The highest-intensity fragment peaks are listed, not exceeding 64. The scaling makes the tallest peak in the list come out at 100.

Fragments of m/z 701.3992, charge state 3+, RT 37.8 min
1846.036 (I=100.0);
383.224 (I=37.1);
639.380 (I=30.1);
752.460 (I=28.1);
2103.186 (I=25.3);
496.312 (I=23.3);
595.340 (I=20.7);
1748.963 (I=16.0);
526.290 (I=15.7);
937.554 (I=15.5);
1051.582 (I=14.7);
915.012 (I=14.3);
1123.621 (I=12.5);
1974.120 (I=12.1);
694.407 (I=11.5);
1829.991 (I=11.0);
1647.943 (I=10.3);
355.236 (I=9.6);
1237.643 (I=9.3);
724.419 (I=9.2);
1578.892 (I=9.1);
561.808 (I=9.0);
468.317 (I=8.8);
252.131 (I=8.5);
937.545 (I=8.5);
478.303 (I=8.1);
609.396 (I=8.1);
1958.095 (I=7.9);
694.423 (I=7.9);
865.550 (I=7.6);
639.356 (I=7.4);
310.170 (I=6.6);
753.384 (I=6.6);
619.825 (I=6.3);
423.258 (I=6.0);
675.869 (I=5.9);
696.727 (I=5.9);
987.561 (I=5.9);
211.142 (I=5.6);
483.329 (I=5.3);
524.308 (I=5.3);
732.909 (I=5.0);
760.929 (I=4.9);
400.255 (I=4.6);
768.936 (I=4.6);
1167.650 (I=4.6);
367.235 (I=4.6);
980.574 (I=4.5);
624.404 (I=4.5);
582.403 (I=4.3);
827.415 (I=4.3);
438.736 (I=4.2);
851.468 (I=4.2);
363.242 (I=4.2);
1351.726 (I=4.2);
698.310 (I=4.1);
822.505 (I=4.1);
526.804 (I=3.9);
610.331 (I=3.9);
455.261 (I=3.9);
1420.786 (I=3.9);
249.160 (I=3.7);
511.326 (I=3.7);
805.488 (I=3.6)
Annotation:
- y2 +YK, 310.170
- y3 +L, 423.258
- y4 +T, 524.308
- y5 +A, 595.340
- y6 +V, 694.407
- y7 +K, 822.505
- y9 +DN, 1051.582
- y10++ +A, 561.808
- y11 +D, 1237.643
- y12++ +L, 675.869
- y15 +ALL, 1647.943
- y16 +T, 1748.963
- y17 +P, 1846.036
- y18 +K, 1974.120
- y18++, 987.561
- b5, 455.261
- b6 +A, 526.290
- b7 +L, 639.380
- b8 +L, 752.460
- b9 +L, 865.550
- b10 +D, 980.574
- b16, 1578.892
- y7-NH3, 805.488
- y11-H2O++, 610.331
- y17-NH3++, 915.012
- int PTAL, 383.224
- int KVAT, 400.255
- int PTALL, 496.312
- int PTALLL, 609.396
Peptide call: GAKPTALLLDADNKVATLYK
How sure: very high, 99%
Not ruled out: -
Chemical formula: C95H160N24O29; Calculated monoisotopic mass: 2101.1783 Da; Intensity explained: 64%; From protein: Thiol-disulfide isomerase and thioredoxin (CCNA_00220, A0A0H3C425); Location: 112-131; Taxon: Caulobacter vibrioides; Precursor neutral mass: 2101.176 Da

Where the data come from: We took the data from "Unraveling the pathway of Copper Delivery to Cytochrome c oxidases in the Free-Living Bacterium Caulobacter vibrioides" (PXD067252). The sample derives from Caulobacter vibrioides NA1000. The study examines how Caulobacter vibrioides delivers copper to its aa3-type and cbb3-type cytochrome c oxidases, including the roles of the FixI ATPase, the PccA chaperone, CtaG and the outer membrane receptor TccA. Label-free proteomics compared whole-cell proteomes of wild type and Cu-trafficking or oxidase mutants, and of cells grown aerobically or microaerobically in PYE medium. Recorded for this sample: strain: NA1000; material: whole cells. The proteins were cleaved with trypsin. The mass spectrometer used for acquisition was timsTOF Pro.